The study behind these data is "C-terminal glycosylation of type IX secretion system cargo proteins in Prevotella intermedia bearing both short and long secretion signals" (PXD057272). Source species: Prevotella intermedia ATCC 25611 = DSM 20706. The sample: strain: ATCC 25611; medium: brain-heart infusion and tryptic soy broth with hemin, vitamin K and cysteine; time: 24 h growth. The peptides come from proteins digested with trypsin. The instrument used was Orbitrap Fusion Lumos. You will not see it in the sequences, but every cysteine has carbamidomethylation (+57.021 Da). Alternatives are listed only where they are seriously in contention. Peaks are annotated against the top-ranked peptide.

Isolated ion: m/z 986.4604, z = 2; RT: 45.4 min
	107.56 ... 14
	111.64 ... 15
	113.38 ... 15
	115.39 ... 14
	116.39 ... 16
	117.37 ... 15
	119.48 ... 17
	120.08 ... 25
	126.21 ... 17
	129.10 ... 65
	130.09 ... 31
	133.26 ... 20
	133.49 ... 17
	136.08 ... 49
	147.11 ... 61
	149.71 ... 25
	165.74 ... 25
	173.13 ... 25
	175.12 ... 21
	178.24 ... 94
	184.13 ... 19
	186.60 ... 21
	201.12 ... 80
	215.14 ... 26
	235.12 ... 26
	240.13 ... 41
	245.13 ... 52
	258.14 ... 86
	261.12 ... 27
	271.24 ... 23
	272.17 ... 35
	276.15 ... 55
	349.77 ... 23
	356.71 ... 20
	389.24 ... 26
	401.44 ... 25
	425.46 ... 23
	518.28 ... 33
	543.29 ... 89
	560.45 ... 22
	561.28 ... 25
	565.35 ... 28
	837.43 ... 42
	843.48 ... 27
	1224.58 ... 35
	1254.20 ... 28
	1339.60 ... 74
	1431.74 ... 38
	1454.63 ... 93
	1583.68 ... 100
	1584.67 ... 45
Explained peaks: y1 = 147.11, y2 = 276.15, y3 = 389.24, y4 = 518.28, b5 = 543.29, b7 = 837.43, b10 = 1224.58, b11 = 1339.60, b12 = 1454.63, b13 = 1583.68, y1-18 = 129.10, y1-17 = 130.09, y2-18 = 258.14, immonium F = 120.08
Peptide: RTGIDFFCNLDDEIEK
P(correct): 99%
Other possibilities: none close
Elemental formula: C85H130N22O30S
Neutral mass: 1970.906 Da